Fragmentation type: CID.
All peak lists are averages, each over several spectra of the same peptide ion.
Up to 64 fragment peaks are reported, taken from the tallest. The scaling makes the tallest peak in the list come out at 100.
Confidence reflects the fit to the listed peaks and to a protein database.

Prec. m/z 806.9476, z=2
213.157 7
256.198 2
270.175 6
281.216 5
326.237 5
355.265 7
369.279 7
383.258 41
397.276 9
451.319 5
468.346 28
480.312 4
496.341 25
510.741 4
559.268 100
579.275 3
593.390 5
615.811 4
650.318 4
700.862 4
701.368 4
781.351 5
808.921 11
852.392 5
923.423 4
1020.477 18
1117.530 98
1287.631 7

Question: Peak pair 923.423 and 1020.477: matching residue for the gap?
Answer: Gap: 97.054 | Match: proline (P) | Residue mass: 97.053

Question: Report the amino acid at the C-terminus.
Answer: Arginine, R.

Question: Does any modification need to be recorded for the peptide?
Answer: No.

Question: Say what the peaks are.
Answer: 213.16 b2; 326.24 b3; 355.27 a4; 383.26 b4; 397.28 int. LLGL; 468.35 a5; 496.34 b5; 510.74 y9²⁺; 559.27 y10²⁺; 579.28 y4; 593.39 b6; 615.81 y11²⁺; 650.32 y5; 700.86 y13²⁺; 701.37 y13²⁺ 13C; 781.35 y6; 852.39 y7; 923.42 y8; 1020.48 y9; 1117.53 y10; 1287.63 y12

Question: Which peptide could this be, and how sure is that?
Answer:
  VLLGLPPAAMAEFQR 99%